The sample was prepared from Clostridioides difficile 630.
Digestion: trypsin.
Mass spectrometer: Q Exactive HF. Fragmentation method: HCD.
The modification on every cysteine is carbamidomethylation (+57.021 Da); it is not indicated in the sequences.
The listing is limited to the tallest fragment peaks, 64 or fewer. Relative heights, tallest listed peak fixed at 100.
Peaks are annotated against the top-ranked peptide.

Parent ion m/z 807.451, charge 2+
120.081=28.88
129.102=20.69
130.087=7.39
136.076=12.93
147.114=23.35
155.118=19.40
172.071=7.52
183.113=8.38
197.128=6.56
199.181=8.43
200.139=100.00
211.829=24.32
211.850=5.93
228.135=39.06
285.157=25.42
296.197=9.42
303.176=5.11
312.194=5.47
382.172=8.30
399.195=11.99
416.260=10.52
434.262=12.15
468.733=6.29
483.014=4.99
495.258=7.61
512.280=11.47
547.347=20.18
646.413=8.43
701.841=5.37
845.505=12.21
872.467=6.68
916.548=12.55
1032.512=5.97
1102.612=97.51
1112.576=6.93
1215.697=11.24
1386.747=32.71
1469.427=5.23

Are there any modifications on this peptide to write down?
No modification to report.

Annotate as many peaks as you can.
147.11 = y1; 434.26 = y4; 547.35 = y5; 646.41 = y6; 845.51 = y8; 916.55 = y9; 1102.61 = y11; 1215.70 = y12; 1386.75 = y14; 228.14 = b2; 285.16 = b3; 399.20 = b4; 512.28 = b5; 129.10 = y1-H2O; 130.09 = y1-NH3; 382.17 = b4-NH3; 495.26 = b5-NH3; 200.14 = a2; 172.07 = internal-GN

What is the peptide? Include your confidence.
  NIGNIGEAAQVLSTVK, highly likely, 90%

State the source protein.
Membrane protein (CD630_34580, Q180V6), residues 168 to 183.